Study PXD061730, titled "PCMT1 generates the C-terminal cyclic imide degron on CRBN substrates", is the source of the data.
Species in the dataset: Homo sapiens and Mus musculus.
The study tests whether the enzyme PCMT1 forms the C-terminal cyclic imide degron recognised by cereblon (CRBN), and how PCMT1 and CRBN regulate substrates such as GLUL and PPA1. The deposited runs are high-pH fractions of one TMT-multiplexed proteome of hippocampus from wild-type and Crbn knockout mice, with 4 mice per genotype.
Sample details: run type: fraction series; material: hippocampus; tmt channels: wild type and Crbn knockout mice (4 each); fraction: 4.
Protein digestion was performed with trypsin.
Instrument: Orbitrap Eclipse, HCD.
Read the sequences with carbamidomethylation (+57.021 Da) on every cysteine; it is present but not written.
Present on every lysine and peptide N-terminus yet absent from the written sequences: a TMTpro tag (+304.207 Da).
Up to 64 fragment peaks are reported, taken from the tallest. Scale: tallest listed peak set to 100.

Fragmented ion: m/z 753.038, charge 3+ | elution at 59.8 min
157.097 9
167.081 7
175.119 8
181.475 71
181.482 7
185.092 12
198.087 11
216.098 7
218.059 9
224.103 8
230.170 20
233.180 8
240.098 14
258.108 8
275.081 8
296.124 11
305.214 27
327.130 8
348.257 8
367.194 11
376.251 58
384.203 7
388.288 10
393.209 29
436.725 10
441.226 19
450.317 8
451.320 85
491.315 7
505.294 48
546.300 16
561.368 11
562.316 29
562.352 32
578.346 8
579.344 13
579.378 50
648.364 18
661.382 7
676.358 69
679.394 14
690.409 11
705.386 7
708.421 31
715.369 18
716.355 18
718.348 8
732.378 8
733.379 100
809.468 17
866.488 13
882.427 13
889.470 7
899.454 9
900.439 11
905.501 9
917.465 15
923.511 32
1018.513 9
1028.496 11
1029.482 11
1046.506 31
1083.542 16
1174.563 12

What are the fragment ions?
{"451.320": "y1", "579.378": "y2", "708.421": "y3", "809.468": "y4", "866.488": "y5", "923.511": "y6", "1083.542": "y7", "376.251": "b1", "505.294": "b2", "562.316": "b3", "676.358": "b4", "733.379": "b5", "917.465": "b7", "1046.506": "b8", "1174.563": "b9", "561.368": "y2-H2O", "562.352": "y2-NH3", "690.409": "y3-H2O", "905.501": "y6-H2O", "715.369": "b5-H2O", "716.355": "b5-NH3", "899.454": "b7-H2O", "900.439": "b7-NH3", "1028.496": "b8-H2O", "1029.482": "b8-NH3", "348.257": "a1", "648.364": "a4", "705.386": "a5", "889.470": "a7", "1018.513": "a8", "157.097": "internal PS-CO", "167.081": "internal PS-H2O", "185.092": "internal PS", "198.087": "internal GGT-H2O", "216.098": "internal GGT", "218.059": "internal CG", "240.098": "internal EQ-H2O", "258.108": "internal EQ", "275.081": "internal CGG", "305.214": "tag ion"}

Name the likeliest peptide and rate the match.
AEGNGPSEQCGGTEQK
Certainty: firm

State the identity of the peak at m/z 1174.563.
What appears at m/z 1174.563 is b9, namely the first 9 residues (AEGNGPSEQ), charge 1+.